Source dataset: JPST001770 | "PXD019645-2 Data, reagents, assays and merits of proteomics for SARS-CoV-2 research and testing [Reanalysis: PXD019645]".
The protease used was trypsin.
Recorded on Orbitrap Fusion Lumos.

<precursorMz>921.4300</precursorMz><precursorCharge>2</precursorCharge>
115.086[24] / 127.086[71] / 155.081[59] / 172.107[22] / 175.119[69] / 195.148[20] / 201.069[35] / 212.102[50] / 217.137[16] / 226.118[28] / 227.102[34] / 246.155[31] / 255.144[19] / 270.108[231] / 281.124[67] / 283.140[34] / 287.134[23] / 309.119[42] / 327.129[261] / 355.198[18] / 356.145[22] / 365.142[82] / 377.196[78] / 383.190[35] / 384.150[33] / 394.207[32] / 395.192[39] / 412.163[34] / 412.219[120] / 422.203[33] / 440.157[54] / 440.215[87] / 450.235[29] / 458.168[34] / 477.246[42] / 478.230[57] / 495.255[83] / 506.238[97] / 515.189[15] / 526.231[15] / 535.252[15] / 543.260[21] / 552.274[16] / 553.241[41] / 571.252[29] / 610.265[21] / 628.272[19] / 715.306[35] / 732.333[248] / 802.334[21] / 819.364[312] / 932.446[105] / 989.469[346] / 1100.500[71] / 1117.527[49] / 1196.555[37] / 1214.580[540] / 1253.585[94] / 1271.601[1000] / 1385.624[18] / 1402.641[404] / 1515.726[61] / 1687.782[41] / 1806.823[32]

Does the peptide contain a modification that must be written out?
No, none to report.

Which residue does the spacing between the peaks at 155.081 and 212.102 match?
Delta = 57.021; match: glycine (G) (residue mass 57.021).

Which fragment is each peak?
ion	m/z
y1+ +R	175.12
y2+ +A	246.16
y3+ +M	377.20
y4+ +E	506.24
y6+ +PE	732.33
y7+ +S	819.36
y8+ +L	932.45
y9+ +G	989.47
y10+ +Q	1117.53
y11+ +P	1214.58
y12+ +G	1271.60
y13+ +M	1402.64
y14+ +L	1515.73
y16+ +GD	1687.78
b2+ +GP	155.08
b3+ +G	212.10
b4+ +D	327.13
b5+ +L	440.22
b6+ +M	571.25
b7+ +G	628.27
y6-NH3+	715.31
y7-NH3+	802.33
y10-NH3+	1100.50
y12-H2O+	1253.59
y13-NH3+	1385.62
b4-H2O+	309.12
b5-H2O+	422.20
b6-H2O+	553.24
b7-H2O+	610.27
a2+	127.09
a5+	412.22
a6+	543.26
internal PQ	226.12
internal PE	227.10
internal PGD	270.11
internal GPQ	283.14
internal GLSP	355.20
internal PEE	356.15
internal PGDL	383.19

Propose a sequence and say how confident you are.
#1 GPGDLMGPQGLSPEEMAR: 0.99

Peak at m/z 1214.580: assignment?
m/z 1214.580 is labelled y11+, which refers to the last 11 residues (PQGLSPEEMAR), charge 1+.

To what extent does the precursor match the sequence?
Calculation gives m/z 921.4297, hence an error of +0.4 ppm.

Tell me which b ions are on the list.
b2, b3, b4, b5, b6 and b7.